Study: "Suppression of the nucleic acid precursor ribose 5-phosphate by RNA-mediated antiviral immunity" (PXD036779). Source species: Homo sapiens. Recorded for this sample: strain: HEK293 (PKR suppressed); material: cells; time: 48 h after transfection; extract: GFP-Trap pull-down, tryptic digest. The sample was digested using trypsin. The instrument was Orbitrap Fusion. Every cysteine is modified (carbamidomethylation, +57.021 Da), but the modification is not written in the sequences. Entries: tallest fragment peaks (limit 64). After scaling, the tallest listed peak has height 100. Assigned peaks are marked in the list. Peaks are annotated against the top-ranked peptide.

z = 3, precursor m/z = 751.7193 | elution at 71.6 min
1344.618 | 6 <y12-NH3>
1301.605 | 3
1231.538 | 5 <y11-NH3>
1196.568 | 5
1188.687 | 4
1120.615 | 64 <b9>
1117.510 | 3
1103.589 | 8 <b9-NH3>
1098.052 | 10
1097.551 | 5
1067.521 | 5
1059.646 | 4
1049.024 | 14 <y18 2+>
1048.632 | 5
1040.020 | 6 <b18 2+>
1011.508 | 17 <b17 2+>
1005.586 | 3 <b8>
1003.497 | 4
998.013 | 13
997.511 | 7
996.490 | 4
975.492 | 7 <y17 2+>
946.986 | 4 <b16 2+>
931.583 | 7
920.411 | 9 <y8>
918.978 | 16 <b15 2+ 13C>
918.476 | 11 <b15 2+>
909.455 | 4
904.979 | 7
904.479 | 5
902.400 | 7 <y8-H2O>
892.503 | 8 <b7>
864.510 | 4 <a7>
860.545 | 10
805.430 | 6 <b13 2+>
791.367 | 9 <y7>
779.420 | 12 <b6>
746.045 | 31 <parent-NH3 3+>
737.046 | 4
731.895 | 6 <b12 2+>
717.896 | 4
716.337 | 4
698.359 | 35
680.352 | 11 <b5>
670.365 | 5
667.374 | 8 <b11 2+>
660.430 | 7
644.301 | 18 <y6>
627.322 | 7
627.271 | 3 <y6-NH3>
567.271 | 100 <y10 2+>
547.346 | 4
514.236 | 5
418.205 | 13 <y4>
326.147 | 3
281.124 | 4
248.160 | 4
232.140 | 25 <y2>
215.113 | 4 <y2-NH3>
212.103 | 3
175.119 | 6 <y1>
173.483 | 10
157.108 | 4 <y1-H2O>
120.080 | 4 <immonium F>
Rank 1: RFTFQVIIDGREFPEGEGR (prob. 0.99)
Chemical formula: C101H153N29O30
Theoretical neutral mass: 2252.1338 Da
Precursor error: +1.0 ppm
Explained intensity: 69%
Precursor neutral mass: 2252.136 Da
Stretches of unproven order: T3-Q5, G10-R11, P14-E15